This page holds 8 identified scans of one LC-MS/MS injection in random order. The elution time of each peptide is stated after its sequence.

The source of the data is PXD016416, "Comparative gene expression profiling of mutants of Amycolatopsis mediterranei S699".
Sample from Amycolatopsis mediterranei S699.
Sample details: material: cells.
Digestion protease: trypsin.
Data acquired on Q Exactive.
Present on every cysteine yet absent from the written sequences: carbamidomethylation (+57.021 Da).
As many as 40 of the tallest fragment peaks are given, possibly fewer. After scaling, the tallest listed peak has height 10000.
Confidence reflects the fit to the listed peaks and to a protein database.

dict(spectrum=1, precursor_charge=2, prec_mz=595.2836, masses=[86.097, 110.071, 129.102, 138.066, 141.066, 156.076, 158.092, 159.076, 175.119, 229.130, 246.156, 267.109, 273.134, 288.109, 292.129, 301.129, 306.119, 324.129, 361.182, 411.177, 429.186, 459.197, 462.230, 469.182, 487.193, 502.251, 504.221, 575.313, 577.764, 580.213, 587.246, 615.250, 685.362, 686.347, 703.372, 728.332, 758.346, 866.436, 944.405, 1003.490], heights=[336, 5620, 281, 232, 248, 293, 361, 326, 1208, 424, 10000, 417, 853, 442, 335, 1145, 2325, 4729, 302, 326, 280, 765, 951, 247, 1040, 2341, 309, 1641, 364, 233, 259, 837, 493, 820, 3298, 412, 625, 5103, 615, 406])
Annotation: y1 at 175.119 | y2 at 246.156 | y3 at 361.182 | y4 at 462.230 | y5 at 575.313 | y6 at 703.372 | y7 at 866.436 | y8 at 1003.490 | y8^2 at 502.251 | b3 at 324.129 | b4 at 487.193 | b5 at 615.250 | b6 at 728.332 | b8 at 944.405 | y1-17 at 158.092 | y2-17 at 229.130 | y6-18 at 685.362 | y6-17 at 686.347 | b3-18 at 306.119 | b4-18 at 469.182 | a2 at 159.076 | a4 at 459.197 | EH internal at 267.109 | HY-28 internal at 273.134 | YQ internal at 292.129 | HY internal at 301.129 | HYQ internal at 429.186 | L/I immonium at 86.097 | H immonium at 110.071
Candidates: {"GEHYQLTDAR": "high"}
RT: 26.4 min

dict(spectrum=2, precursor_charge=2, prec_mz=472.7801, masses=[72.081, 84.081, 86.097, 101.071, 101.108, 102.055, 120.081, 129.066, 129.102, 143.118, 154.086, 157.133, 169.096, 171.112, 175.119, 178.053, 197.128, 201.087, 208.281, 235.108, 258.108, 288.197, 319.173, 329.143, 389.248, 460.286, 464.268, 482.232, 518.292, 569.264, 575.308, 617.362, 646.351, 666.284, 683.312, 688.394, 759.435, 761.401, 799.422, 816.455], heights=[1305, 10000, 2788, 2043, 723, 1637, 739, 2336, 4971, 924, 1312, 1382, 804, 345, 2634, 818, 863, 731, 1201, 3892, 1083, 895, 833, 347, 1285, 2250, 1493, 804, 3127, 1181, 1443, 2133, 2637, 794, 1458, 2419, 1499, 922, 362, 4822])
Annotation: y1 at 175.119 | y4 at 460.286 | y5 at 575.308 | y6 at 646.351 | y7 at 759.435 | y8 at 816.455 | y8-17 at 799.422 | b2-17 at 169.096 | a1 at 101.108 | parent-17^2 at 464.268 | K-17 immonium at 84.081 | L/I immonium at 86.097
Candidates: {"KGLADTALR": "high"}
Another precursor seems to contribute: GAEAVETIR, 2+, precursor 473.25. Ions: b2 at 129.066 | b3 at 258.108 | b4 at 329.143 | y3 at 389.248 | y4 at 518.292 | y5 at 617.362 | y6 at 688.394
RT: 28.1 min

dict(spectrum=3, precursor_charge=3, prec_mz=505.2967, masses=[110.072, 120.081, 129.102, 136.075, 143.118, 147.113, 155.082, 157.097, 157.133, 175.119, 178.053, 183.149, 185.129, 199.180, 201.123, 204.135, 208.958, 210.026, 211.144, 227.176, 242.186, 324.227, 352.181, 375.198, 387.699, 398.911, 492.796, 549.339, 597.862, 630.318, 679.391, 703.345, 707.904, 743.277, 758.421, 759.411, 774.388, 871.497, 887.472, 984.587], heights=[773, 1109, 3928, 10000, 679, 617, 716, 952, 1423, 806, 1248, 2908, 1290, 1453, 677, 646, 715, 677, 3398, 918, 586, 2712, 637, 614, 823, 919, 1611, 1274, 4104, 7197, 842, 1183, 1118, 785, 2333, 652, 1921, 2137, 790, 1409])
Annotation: y1 at 147.113 | y2 at 204.135 | y5 at 375.198 | y8 at 630.318 | y9 at 758.421 | y10 at 871.497 | y11 at 984.587 | y11^2 at 492.796 | y12^2 at 549.339 | y13^2 at 597.862 | y13^3 at 398.911 | y14^2 at 679.391 | y15^2 at 707.904 | b2 at 157.097 | a2 at 129.102 | PL-28 internal at 183.149 | LL-28 internal at 199.180 | PL internal at 211.144 | LL internal at 227.176 | LK internal at 242.186 | PLL internal at 324.227 | Y immonium at 136.075
Candidates: {"VGYPLLLKPSAGGGGK": "high"}
RT: 39.0 min

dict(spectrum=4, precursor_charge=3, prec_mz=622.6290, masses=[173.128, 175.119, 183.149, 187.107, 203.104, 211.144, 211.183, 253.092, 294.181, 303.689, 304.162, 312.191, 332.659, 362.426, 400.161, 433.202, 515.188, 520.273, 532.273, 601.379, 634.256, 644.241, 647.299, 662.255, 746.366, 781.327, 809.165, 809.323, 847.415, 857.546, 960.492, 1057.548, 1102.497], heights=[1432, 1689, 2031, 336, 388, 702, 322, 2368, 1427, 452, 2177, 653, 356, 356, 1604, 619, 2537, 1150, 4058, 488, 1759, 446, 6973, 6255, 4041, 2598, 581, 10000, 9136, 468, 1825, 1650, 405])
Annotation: y1 at 175.119 | y2 at 304.162 | y3 at 433.202 | y4 at 532.273 | y5 at 647.299 | y6 at 746.366 | y7 at 847.415 | y8 at 960.492 | y9 at 1057.548 | b2 at 253.092 | b3 at 400.161 | b4 at 515.188 | b5 at 662.255 | b6 at 809.323 | y9-18^2 at 520.273 | b5-18 at 644.241 | b9-18 at 1102.497 | a5 at 634.256 | a6 at 781.327 | PL-28 internal at 183.149 | PL internal at 211.144 | PLT-18 internal at 294.181 | PLT internal at 312.191
Candidates: {"DHFDFFPLTVDVEER": "high"}
RT: 53.6 min

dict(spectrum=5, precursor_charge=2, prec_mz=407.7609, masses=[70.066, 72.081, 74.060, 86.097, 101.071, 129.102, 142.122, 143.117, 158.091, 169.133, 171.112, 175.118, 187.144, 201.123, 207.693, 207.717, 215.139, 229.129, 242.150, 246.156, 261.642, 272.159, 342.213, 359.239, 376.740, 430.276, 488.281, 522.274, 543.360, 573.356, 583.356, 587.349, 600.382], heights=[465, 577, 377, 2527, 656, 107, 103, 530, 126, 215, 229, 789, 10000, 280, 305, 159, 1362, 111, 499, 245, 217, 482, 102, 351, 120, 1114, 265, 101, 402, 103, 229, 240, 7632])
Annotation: y1 at 175.118 | y2 at 246.156 | y3 at 359.239 | y4 at 430.276 | y5 at 543.360 | y6 at 600.382 | b2 at 215.139 | b3 at 272.159 | y1-17 at 158.091 | y2-17 at 229.129 | y3-17 at 342.213 | y6-17 at 583.356 | a1 at 74.060 | a2 at 187.144 | IG-28 internal at 143.117 | IG internal at 171.112 | GLA internal at 242.150 | L/I immonium at 86.097
Candidates: {"TIGLALAR": "high"}
RT: 37.6 min

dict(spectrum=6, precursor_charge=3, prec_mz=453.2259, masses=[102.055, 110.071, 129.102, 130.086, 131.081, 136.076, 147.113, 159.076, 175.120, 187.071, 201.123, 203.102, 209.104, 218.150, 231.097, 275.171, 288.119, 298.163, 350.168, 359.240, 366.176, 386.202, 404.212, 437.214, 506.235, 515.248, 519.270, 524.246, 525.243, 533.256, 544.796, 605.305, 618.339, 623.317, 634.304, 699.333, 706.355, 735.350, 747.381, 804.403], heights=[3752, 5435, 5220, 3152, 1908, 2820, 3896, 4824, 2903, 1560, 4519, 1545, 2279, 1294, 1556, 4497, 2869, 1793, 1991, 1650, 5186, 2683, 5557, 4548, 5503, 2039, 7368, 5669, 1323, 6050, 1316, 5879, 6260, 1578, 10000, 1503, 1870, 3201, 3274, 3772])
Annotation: y1 at 147.113 | y2 at 218.150 | y3 at 275.171 | y4 at 404.212 | y5 at 533.256 | y6 at 634.304 | y7 at 735.350 | b3 at 366.176 | b4 at 437.214 | b5 at 524.246 | b6 at 623.317 | y1-18 at 129.102 | y1-17 at 130.086 | y4-18 at 386.202 | y5-18 at 515.248 | b5-18 at 506.235 | b6-18 at 605.305 | b7-18 at 706.355 | a2 at 201.123 | AS-28 internal at 131.081 | AS internal at 159.076 | EG internal at 187.071 | TT internal at 203.102 | HA internal at 209.104 | TE internal at 231.097 | E immonium at 102.055 | H immonium at 110.071
Candidates: {"DLHASVTTEEGAK": "high"}
RT: 27.0 min

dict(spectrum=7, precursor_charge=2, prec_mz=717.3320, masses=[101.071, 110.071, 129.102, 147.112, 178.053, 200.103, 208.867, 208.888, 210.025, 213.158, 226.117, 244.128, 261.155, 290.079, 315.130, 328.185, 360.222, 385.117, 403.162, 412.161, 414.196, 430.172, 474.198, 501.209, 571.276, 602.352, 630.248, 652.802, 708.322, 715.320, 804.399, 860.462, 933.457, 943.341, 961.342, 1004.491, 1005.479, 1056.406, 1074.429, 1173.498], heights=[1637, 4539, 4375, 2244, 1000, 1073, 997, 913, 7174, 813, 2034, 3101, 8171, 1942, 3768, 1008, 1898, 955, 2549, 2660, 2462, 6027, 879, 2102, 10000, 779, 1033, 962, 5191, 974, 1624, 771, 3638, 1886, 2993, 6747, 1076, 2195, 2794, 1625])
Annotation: y1 at 147.112 | y2 at 261.155 | y3 at 360.222 | y5 at 602.352 | y7 at 804.399 | y8 at 933.457 | y9 at 1004.491 | y10^2 at 571.276 | y11^2 at 652.802 | b3 at 430.172 | b4 at 501.209 | b5 at 630.248 | b8 at 961.342 | b9 at 1074.429 | b10 at 1173.498 | y1-18 at 129.102 | y2-17 at 244.128 | b3-18 at 412.161 | b8-18 at 943.341 | b9-18 at 1056.406 | parent-18^2 at 708.322 | LV internal at 213.158 | H immonium at 110.071
Candidates: {"EYHAESDELVNK": "high"}
RT: 33.4 min

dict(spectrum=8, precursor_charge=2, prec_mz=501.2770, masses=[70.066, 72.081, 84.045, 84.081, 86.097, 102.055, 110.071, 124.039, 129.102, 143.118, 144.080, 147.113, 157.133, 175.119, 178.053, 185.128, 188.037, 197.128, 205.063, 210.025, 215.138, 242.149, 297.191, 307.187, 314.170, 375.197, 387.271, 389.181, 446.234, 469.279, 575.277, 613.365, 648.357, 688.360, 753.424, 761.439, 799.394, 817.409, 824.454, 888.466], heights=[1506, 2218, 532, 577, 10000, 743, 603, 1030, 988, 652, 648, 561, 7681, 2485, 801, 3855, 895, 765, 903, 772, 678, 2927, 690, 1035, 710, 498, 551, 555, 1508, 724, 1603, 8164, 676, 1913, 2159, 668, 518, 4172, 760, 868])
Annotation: y1 at 175.119 | y3 at 387.271 | y5 at 613.365 | y5^2 at 307.187 | y8 at 888.466 | b2 at 185.128 | b3 at 242.149 | b4 at 389.181 | y7-64 at 753.424 | a2 at 157.133 | parent-64^2 at 469.279 | GM[Oxidation] internal at 205.063 | P immonium at 70.066 | V immonium at 72.081 | E-18 immonium at 84.045 | L/I immonium at 86.097 | E immonium at 102.055
Candidates: {"LAGM[Oxidation]PEIVR": "high"}
RT: 38.6 min